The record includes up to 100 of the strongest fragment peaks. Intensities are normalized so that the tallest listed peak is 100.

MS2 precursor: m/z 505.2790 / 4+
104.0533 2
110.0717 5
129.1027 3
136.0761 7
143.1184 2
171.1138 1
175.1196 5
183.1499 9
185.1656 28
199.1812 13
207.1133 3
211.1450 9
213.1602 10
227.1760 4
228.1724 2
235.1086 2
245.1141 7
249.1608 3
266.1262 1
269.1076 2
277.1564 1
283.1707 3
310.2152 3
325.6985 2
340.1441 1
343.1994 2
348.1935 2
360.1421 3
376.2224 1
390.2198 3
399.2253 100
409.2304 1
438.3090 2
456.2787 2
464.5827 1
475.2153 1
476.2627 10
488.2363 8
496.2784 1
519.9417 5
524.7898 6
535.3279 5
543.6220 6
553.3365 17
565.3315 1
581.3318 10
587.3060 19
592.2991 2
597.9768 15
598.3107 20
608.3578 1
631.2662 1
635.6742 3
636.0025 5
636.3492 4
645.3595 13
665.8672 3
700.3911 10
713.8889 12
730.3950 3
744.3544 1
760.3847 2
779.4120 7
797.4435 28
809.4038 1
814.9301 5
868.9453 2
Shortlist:
#1 ILYAMHQLGLTPDRPHR (prob. 0.99)
PTMs: none | Formula: C90H144N28O23S | Theoretical neutral mass: 2017.0680 Da | Explained intensity: 35% | Bonds covered: 12 of 16 | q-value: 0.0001 | Source protein: DNA gyrase subunit A (gyrA, A0A1M6D0Y0) | Protein positions: 49-65 | Precursor neutral mass: 2017.087 Da
Annotated peaks: y1 175.12, y3 409.23, y4 565.33, y4++ 283.17, y8++ 496.28, y9++ 524.79, y10++ 581.33, y11++ 645.36, y12++ 713.89, y12+++ 476.26, y13++ 779.41, y13+++ 519.94, y14++ 814.93, y14+++ 543.62, y15+++ 597.98, y16+++ 635.67, b2 227.18, y6-NH3 760.38, y11-H2O++ 636.35, a2 199.18, AMH internal 340.14, LYA internal 348.19, imm M 104.05, imm H 110.07, imm Y 136.08, y15+++ isotope 598.31

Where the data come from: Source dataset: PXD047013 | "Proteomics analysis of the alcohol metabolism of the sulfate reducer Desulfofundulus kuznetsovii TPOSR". Derived from Desulfofundulus sp. TPOSR. Enzyme used for proteolysis: trypsin. Instrument used: Orbitrap Exploris 480. Fragmentation used: HCD.